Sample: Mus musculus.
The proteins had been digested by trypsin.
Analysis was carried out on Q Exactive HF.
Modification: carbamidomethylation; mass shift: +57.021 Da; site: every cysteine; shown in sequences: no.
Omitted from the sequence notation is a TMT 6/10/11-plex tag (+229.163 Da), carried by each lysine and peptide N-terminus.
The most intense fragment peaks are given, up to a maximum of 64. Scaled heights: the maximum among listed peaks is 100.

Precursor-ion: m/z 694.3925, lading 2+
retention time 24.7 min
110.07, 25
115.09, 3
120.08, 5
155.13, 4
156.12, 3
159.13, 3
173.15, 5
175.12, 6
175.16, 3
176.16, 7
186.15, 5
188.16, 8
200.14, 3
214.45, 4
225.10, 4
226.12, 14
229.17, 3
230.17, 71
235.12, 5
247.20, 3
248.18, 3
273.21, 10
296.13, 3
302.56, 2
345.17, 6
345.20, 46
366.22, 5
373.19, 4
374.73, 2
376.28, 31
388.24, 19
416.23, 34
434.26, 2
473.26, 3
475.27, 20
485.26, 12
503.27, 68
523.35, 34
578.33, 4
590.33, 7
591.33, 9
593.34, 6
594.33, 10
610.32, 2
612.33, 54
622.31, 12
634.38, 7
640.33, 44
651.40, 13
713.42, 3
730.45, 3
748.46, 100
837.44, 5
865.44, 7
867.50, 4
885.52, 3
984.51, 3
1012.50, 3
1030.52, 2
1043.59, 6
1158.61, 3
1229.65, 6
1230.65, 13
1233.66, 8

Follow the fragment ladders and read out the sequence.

With a charge of 2+, the precursor at m/z 694.3925 amounts to 1386.770 Da as a neutral molecule.

The y series goes from the C-terminus, and its starting value is water plus a proton (19.018):
y1 376.28: +357.26 = K(+229.16)
y2 523.35: +147.07 = F
y3 651.40: +128.05 = Q
y4 748.46: +97.06 = P
y5 885.52: +137.06 = H
y7 1043.59: +158.07 = tentatively A + S, or G + T, order unknown
Between the last y ion and the whole peptide (MH+): 344.19 = D with the terminal +229.16

b-ion series, N-terminus onward, starting at 1.007 (a proton):
b1 345.20: +344.19 = D with the terminal +229.16
b2 416.23: +71.03 = A
b3 503.27: +87.04 = S
b4 640.33: +137.06 = H
b6 865.44: +225.11 = tentatively P + Q, order unknown
b7 1012.50: +147.06 = F
From the last b ion up to MH+ less water: 357.27 = K(+229.16)

The matched peptide reads DASHPQFK and has a calculated mass of 1386.766 Da.

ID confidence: 99%
Ion assignments:
- imm H, 110.07
- imm F, 120.08
- internal-SH, 225.10
- internal-PQ, 226.12
- intact tag, 230.17
- internal-HP, 235.12
- internal-ASH, 296.13
- b_1, 345.20
- y_4-NH3^2, 366.22
- internal-PQF, 373.19
- y_4^2, 374.73
- y_1, 376.28
- a_2, 388.24
- b_2, 416.23
- a_3, 475.27
- b_3-H2O, 485.26
- b_3, 503.27
- y_2, 523.35
- a_4, 612.33
- b_4-H2O, 622.31
- y_3-NH3, 634.38
- b_4, 640.33
- y_3, 651.40
- y_4-H2O, 730.45
- y_4, 748.46
- a_6, 837.44
- b_6, 865.44
- y_5, 885.52
- a_7, 984.51
- b_7, 1012.50
- y_7, 1043.59